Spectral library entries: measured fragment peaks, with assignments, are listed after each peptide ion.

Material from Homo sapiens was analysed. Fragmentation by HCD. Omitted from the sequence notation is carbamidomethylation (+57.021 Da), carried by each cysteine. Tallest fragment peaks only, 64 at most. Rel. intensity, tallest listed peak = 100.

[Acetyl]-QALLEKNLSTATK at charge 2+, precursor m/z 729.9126
114.056 : 11
120.081 : 10
129.102 : 18 y1-H2O
130.087 : 9 y1-NH3
136.076 : 12
147.113 : 21 y1
175.120 : 3
199.180 : 4
201.123 : 9
213.087 : 9
215.138 : 3
221.128 : 3
228.134 : 3
230.150 : 3 y2-H2O
233.164 : 2
239.150 : 3
240.134 : 8
242.150 : 7
243.098 : 63
243.134 : 3
248.161 : 27 y2
257.162 : 3
302.099 : 11
319.197 : 11 y3
328.186 : 27
341.109 : 3
356.182 : 100
359.120 : 16
376.151 : 15
420.246 : 12 y4
465.194 : 6
469.265 : 30
472.274 : 3
475.218 : 4
487.271 : 10 y9-H2O 2+
507.279 : 17 y5
552.327 : 9
552.818 : 4 y10 2+
597.331 : 3 b5
608.870 : 16
615.352 : 3
620.363 : 7 y6
664.385 : 2
673.384 : 12
716.394 : 4 y7-H2O
720.901 : 16 prec-H2O 2+
721.402 : 25 prec-NH3 2+
734.404 : 33 y7
826.470 : 3
839.455 : 8 b7
844.469 : 4
862.501 : 36 y8
888.456 : 2
952.549 : 4 b8
972.545 : 11
973.535 : 21 y9-H2O
990.559 : 55
1039.586 : 3 b9
1086.616 : 3 y10-H2O
1103.648 : 29
1215.640 : 7
1216.671 : 3
1291.270 : 2
1314.717 : 4
ID confidence: almost certain

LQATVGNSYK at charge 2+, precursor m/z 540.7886
84.045 : 4 immonium Q-NH3
84.081 : 1 immonium K-NH3
86.097 : 100 immonium L/I
89.098 : 3
101.071 : 6 immonium Q
110.071 : 7
120.081 : 3
129.102 : 4 y1-H2O
130.087 : 1 y1-NH3
131.118 : 34
135.122 : 4
136.075 : 14 immonium Y
136.106 : 1
147.113 : 3 y1
153.133 : 2
155.082 : 4
157.097 : 2 internal VG
172.108 : 1
173.129 : 2
181.139 : 4
185.091 : 1
197.129 : 1
208.097 : 6
214.156 : 3 a2
223.108 : 2
225.123 : 13 b2-NH3
235.109 : 1
240.164 : 1
242.149 : 37 b2
249.159 : 7
310.176 : 4 y2
313.185 : 6 b3
337.188 : 1
378.245 : 3
397.207 : 6 y3
404.189 : 2
466.235 : 3
472.783 : 3
475.240 : 14 y9-H2O 2+
492.938 : 2
511.249 : 2 y4
523.267 : 3
531.778 : 1 prec-H2O 2+
537.292 : 4
551.246 : 1 y5-NH3
568.271 : 20 y5
596.844 : 3
667.338 : 10 y6
689.878 : 6
690.370 : 2
697.326 : 4
703.313 : 1
733.473 : 2
750.375 : 1 y7-H2O
768.387 : 21 y7
803.364 : 4
804.366 : 11
805.359 : 1
821.411 : 5 y8-H2O
822.404 : 3 y8-NH3
825.373 : 1
839.425 : 61 y8
950.458 : 10 y9-NH3
967.455 : 5
ID confidence: almost certain

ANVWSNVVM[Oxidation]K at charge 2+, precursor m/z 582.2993
120.082 : 13
127.088 : 5
129.103 : 10 y1-H2O
130.066 : 2
141.067 : 12
147.114 : 8 y1
150.059 : 2
158.093 : 3 a2
159.092 : 12 immonium W
169.062 : 18 b2-NH3
186.088 : 100 b2
186.124 : 12 internal NV-CO
202.084 : 2 internal SN
213.087 : 2
214.120 : 6 internal NV
230.151 : 5 y2-CH4SO
239.115 : 5
240.135 : 8
255.021 : 2
256.003 : 2
257.163 : 6 a3
258.162 : 6
261.092 : 6
268.131 : 3 b3-NH3
274.015 : 5
284.010 : 13
285.157 : 25 b3
294.149 : 21 y2
297.031 : 6
301.153 : 7 internal SNV
315.041 : 27
329.220 : 6 y3-CH4SO
359.194 : 7
388.162 : 2 internal WSN
393.218 : 17 y3
400.221 : 3 internal SNVV
426.215 : 18
431.713 : 2 y7-NH3 2+
454.207 : 2 b4-NH3
471.238 : 6 b4
471.991 : 10
479.973 : 2
487.231 : 2 internal NVWS
492.286 : 5 y4
496.993 : 10
497.983 : 2
542.337 : 2
586.299 : 5
606.332 : 8 y5
629.365 : 27 y6-CH4SO
693.362 : 55 y6
717.372 : 12
718.387 : 2
754.347 : 2 b7-NH3
815.442 : 31 y7-CH4SO
861.441 : 2 y7-H2O
862.421 : 3 y7-NH3
879.442 : 48 y7
914.517 : 7 y8-CH4SO
934.554 : 2
935.540 : 2
946.474 : 3
978.506 : 10 y8
1103.515 : 2
ID confidence: almost certain

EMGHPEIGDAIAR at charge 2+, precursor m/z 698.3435
110.072 : 11 immonium H
167.094 : 9 internal GH-CO
175.120 : 4 y1
193.098 : 2
194.094 : 1
195.089 : 5 internal GH
206.098 : 1
221.093 : 2
222.088 : 3
227.104 : 2 internal PE
229.131 : 1 y2-NH3
233.097 : 1 a2
326.131 : 1 internal MGH
336.121 : 7
340.188 : 1 internal PEI
353.131 : 2
354.126 : 2
407.195 : 2
409.168 : 24
427.179 : 16 a4
430.280 : 12 y4
435.191 : 2
437.164 : 15 b4-H2O
449.235 : 2
455.175 : 21 b4
471.260 : 5 y9 2+
530.783 : 3 y10-H2O 2+
539.789 : 5 y10 2+
568.302 : 3 y11 2+
583.277 : 1 internal PEIGDA
602.330 : 7 y6
633.822 : 3 y12 2+
648.336 : 2
663.261 : 2 b6-H2O
680.825 : 2
689.338 : 28 prec-H2O 2+
715.413 : 9 y7
759.368 : 1
776.394 : 2
844.459 : 6 y8
847.434 : 6
924.496 : 2
941.512 : 100 y9
948.392 : 2 b9-H2O
960.521 : 4
966.404 : 2 b9
1037.450 : 2 b10
1135.599 : 3 y11
ID confidence: almost certain